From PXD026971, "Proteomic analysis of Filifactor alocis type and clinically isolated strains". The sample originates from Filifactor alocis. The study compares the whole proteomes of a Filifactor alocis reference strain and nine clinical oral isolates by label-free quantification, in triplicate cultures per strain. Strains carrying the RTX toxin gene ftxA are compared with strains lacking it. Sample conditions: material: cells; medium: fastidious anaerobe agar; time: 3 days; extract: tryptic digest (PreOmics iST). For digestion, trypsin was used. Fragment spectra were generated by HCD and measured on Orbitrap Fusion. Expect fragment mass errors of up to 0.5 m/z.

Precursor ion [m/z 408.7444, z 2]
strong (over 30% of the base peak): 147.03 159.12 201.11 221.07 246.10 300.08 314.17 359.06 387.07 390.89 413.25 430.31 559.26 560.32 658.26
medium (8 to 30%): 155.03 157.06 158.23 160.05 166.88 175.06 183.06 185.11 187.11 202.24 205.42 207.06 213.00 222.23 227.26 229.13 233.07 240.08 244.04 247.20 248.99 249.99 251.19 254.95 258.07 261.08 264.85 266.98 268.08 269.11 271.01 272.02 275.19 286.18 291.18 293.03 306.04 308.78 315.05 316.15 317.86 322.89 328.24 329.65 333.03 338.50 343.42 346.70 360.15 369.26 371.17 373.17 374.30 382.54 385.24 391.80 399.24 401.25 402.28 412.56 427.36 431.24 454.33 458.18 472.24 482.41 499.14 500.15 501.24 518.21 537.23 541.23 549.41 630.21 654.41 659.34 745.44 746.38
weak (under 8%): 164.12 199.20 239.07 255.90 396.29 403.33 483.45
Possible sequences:
1. ASVEAIVK	confident, 99%
Share of listed intensity explained: 33%
From protein: Amidohydrolase family protein (HMPREF0389_00790, D6GQ15)
Protein positions: 210-217
Protein's organism: Filifactor alocis
Peak identities: y5 = 559.26 | b2 = 159.12 | y2 = 246.10 | y6 = 658.26 | y4 = 430.31 | y1 = 147.03 | y5+i = 560.32 | b4 = 387.07 | y3 = 359.06 | y7 = 745.44 | y6+i = 659.34 | y4+i = 431.24 | b3-H2O = 240.08 | b3 = 258.07 | b5 = 458.18 | y3+i = 360.15